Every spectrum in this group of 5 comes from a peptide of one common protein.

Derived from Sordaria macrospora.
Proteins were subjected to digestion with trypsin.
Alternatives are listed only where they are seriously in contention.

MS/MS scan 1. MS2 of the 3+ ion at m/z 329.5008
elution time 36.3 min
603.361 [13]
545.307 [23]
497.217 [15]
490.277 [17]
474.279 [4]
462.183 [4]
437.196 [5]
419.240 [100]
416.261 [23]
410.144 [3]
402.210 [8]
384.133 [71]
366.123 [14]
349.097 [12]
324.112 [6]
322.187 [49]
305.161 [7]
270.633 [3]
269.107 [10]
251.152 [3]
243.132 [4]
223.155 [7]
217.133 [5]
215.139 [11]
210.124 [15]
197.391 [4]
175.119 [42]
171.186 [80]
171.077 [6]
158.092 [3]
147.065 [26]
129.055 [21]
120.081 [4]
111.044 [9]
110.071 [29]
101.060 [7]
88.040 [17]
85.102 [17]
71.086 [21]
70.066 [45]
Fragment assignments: imm P (70.066), a1 (88.040), imm H (110.071), imm F (120.081), y1-NH3 (158.092), y1 (175.119), y3 2+ (210.124), int. HI-CO (223.155), int. HI (251.152), int. MH (269.107), y2-NH3 (305.161), y2 (322.187), b3-H2O (366.123), b3 (384.133), y3-NH3 (402.210), y3 (419.240), y4 (490.277), b4 (497.217), y5 (603.361)
Proposed peptide: DMHIAPFR
Chance of being right: 99%
Other contenders: none

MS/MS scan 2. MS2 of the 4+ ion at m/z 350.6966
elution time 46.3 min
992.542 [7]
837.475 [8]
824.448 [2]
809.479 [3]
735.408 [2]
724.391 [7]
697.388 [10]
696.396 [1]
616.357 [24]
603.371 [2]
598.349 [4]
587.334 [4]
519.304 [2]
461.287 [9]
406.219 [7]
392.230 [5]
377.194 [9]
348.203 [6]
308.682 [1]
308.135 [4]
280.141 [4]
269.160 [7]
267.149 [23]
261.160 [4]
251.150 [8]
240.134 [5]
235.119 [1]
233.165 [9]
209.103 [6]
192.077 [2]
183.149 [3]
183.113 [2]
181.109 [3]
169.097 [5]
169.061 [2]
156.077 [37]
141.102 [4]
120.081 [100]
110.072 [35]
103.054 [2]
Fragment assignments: imm H (110.072), imm F (120.081), int. PA-CO (141.102), y1 (156.077), int. PA (169.097), int. AH-CO (181.109), int. AH (209.103), a2 (233.165), int. HP (235.119), int. PAA (240.134), y2-H2O (251.150), b2 (261.160), y2 (269.160), int. AAH (280.141), y5 2+ (308.682), int. HPI (348.203), int. PAAH (377.194), y3 (406.219), int. PIHL (461.287), y4 (519.304), int. PAAHPI (587.334), y5 (616.357), y7 (824.448), y9 (992.542)
Proposed peptide: IFFPAAHPIHLH
Chance of being right: 99%
Other contenders: none

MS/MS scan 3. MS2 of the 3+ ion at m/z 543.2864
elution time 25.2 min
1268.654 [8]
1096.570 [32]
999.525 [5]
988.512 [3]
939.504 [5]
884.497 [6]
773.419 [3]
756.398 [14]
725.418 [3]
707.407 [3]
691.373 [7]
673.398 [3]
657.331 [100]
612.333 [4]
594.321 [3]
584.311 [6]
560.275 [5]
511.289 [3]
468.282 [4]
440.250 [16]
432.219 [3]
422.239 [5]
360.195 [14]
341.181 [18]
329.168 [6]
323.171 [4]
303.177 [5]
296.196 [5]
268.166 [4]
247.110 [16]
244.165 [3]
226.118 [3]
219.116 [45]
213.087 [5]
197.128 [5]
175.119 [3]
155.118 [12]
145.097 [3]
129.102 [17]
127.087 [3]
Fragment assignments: y1 (175.119), int. VP (197.128), int. PD (213.087), a2 (219.116), int. PQ (226.118), b2 (247.110), b3-CH4SO (296.196), y3 (303.177), y6 2+ (329.168), int. PDK (341.181), b3 (360.195), y4 (432.219), int. PDKV (440.250), b5-CH4SO (468.282), y5 (560.275), y11 2+ (584.311), y6 (657.331), y13 2+ (691.373), y7 (756.398), y8 (884.497), y9 (999.525), y10 (1096.570), y12 (1268.654)
Proposed peptide: M(+15.99)VITAPDKVPQEGAR
Chance of being right: 99%
Other contenders: none

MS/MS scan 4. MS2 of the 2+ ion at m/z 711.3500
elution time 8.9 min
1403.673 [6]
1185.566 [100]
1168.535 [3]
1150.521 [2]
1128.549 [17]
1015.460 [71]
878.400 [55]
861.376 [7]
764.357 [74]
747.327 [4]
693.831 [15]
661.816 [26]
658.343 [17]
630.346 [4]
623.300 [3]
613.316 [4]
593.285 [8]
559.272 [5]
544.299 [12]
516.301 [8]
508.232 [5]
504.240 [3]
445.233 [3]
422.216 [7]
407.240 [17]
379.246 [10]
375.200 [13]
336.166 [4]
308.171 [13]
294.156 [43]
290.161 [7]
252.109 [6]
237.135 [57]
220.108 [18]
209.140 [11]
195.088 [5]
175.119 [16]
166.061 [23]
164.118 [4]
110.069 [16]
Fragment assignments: imm H (110.069), y1 (175.119), int. HG (195.088), a2 (209.140), b2 (237.135), int. HN (252.109), b3 (294.156), int. HGL (308.171), y3 (375.200), a4 (379.246), b4 (407.240), int. GLHN (422.216), int. HGLH (445.233), y4 (504.240), y8 2+ (508.232), a5 (516.301), b5 (544.299), y10 2+ (593.285), a6 (630.346), b6 (658.343), y11 2+ (661.816), y6-NH3 (747.327), y6 (764.357), y7-NH3 (861.376), y7 (878.400), y8 (1015.460), y9 (1128.549), y10-NH3 (1168.535), y10 (1185.566)
Proposed peptide: VHGLHNPYEAER
Chance of being right: 99%
Other contenders: none

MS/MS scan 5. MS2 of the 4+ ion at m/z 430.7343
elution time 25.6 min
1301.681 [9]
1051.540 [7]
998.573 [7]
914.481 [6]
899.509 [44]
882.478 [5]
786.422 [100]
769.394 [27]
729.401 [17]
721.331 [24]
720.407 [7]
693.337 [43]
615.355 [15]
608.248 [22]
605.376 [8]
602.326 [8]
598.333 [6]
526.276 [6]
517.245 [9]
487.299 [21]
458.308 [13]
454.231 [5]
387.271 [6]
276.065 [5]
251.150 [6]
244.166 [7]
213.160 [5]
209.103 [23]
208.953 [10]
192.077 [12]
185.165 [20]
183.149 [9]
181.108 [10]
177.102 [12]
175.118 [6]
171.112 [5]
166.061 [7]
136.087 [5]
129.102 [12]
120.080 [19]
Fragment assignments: imm F (120.080), y1 (175.118), a2 (181.108), b2 (209.103), y3 (387.271), y4 (458.308), y9 2+ (526.276), y5 (605.376), y6 (720.407), y8 (914.481), y9 (1051.540), y11 (1301.681)
Proposed peptide: AHPIHLHGHDFAVLR
Chance of being right: 99%
Other contenders: none
Probably co-isolated: GFKDC(+57.02)LVIGNQSRPK, charge 4, m/z 430.48; its peaks: y2 (244.166), y4 (487.299), b5 (608.248), y5 (615.355), b6 (721.331), y6 (729.401), y7 (786.422), y8 (899.509), y9 (998.573)

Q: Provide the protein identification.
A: Multicopper oxidase (SMACR_03042, A0A8S8ZTW7).

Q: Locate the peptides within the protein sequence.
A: VHGLHNPYEAER (402-413), DMHIAPFR (534-541), MVITAPDKVPQEGAR (582-596), IFFPAAHPIHLH (597-608), AHPIHLHGHDFAVLR (602-616).

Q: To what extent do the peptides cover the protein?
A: A total of 55 of 749 residues (7%).